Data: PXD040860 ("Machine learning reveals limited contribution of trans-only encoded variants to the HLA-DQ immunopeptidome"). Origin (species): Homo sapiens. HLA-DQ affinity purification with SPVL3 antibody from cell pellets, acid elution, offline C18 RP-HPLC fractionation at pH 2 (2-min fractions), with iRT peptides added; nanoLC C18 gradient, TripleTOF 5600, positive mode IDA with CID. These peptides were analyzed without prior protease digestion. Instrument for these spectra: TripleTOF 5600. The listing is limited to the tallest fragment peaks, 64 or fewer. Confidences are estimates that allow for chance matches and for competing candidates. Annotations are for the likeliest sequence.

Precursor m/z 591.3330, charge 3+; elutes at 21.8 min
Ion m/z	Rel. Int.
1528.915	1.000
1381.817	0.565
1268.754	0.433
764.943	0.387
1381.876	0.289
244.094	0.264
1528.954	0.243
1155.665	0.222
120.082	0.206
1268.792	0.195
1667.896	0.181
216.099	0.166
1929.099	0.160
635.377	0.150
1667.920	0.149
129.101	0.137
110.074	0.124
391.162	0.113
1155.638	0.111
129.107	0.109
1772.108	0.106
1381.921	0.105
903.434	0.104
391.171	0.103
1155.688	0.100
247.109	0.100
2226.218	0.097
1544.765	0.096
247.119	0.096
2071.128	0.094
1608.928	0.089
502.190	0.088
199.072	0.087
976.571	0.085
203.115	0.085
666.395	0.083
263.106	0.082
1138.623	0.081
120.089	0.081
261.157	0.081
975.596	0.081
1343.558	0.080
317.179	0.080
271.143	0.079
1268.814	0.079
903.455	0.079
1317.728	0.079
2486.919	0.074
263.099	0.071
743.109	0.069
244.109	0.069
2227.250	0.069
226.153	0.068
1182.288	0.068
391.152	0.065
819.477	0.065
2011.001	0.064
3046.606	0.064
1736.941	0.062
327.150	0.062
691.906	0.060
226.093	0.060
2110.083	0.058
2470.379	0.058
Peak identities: [(666.395, "y5"), (1155.665, "y9"), (1268.754, "y10 +L"), (1381.817, "y11 +I"), (1528.915, "y12 +F"), (764.943, "y12^2"), (244.094, "b2 +NE"), (391.162, "b3 +F"), (1138.623, "y9-NH3"), (216.099, "a2"), (261.157, "internal FI"), (120.082, "imm F")]
ID: NEFILYAVRKSIYR, highly likely
Modified residues: none; Theoretical neutral mass: 1770.9781 Da; Intensity explained: 41%; Bond coverage: 5 of 13; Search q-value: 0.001; Protein's organism: Homo sapiens; Residues whose order the peaks leave open: N1-E2, Y6-R9, K10-R14